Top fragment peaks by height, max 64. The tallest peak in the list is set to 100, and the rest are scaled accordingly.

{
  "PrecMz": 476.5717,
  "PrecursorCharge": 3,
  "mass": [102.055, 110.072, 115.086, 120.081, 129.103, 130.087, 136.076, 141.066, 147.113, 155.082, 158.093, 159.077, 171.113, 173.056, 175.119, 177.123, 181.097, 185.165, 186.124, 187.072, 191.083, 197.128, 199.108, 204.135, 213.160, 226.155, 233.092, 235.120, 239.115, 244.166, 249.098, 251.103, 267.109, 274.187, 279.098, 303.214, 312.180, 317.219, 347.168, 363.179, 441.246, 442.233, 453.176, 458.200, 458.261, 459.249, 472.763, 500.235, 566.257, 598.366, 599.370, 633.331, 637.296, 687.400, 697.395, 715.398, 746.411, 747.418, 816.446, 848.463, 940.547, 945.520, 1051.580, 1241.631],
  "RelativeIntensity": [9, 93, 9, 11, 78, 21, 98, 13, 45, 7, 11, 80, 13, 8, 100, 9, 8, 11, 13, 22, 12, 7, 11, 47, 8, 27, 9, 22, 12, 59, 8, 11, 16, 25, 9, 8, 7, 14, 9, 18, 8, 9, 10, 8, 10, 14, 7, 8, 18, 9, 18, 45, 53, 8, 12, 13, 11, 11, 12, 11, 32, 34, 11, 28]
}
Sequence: DAGDEPKGEAITPK
Conf.: 90%
PTMs: none
Molecular formula: C60H98N16O24
Mass error: -0.5 ppm
Backbone bonds with an ion: 5 of 13
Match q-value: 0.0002
Protein match: Small ribosomal subunit protein bS16 (rpsP, A0ABY3YXC1)
Location: 111-124
Order not shown by the fragments: D1-A2, G3-E5, P6-K7, G8-T12
Peak annotations:
102.055	immonium E
129.103	y1-H2O
130.087	y1-NH3
147.113	y1
159.077	a2
187.072	b2
226.155	y2-H2O
244.166	y2
697.395	y7-H2O
715.398	y7
940.547	y9
1051.580	y10-H2O
1241.631	y12

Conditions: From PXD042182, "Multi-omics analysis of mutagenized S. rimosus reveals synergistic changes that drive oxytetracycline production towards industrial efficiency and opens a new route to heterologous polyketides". Source species: Streptomyces rimosus subsp. rimosus. The sample: material: cells. Proteins were subjected to digestion with trypsin. Measurements were performed with Q Exactive HF as the instrument. Charge deconvolution was applied to those fragments whose charge was readable.